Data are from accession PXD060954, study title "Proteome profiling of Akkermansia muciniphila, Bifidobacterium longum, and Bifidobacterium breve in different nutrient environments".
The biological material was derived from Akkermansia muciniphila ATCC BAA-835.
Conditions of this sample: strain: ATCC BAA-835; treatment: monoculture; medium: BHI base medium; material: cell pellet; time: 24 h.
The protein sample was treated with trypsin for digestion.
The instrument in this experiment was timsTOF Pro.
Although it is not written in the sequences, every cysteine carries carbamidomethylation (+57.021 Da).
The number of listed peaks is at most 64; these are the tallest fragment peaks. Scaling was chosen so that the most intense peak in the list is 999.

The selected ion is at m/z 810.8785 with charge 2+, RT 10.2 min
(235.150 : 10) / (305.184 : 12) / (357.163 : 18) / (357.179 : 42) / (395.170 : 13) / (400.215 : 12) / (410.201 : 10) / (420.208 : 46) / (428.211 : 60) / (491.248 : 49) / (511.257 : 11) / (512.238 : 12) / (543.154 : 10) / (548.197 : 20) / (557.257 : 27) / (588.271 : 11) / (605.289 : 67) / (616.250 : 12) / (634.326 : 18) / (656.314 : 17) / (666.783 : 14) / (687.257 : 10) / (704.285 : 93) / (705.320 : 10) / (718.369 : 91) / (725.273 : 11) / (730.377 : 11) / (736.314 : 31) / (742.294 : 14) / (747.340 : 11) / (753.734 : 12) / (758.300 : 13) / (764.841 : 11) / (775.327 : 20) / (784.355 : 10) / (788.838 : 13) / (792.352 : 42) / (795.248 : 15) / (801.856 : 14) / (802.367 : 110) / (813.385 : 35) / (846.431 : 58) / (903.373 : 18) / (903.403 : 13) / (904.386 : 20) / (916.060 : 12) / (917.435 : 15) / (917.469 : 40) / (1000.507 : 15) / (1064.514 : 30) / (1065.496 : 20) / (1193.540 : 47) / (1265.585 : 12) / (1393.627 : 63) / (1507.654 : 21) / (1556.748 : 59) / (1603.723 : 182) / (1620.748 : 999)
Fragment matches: 305.18 (y3), 420.21 (y4), 491.25 (y5), 605.29 (y6), 718.37 (y7), 846.43 (y8), 917.47 (y9), 1064.51 (y10), 1193.54 (y11), 1393.63 (y13), 1507.65 (y14), 357.18 (b3), 428.21 (b4), 557.26 (b5), 704.29 (b6), 775.33 (b7), 903.37 (b8), 588.27 (y6-NH3), 1000.51 (y10-CH4SO), 410.20 (b4-H2O), 687.26 (b6-NH3), 758.30 (b7-NH3), 802.37 (prec-NH3²⁺), 1620.75 (prec)
Best candidate: LNEAEM[Oxidation]AQLNADASK
Reliability: near certain, 99%
Mods: oxidation on M6
Elemental formula: C65H109N19O27S
Error: -2.3 ppm
Intensity explained: 72%
Bond coverage: 12 of 14
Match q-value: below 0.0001
Neutral mass: 1619.742 Da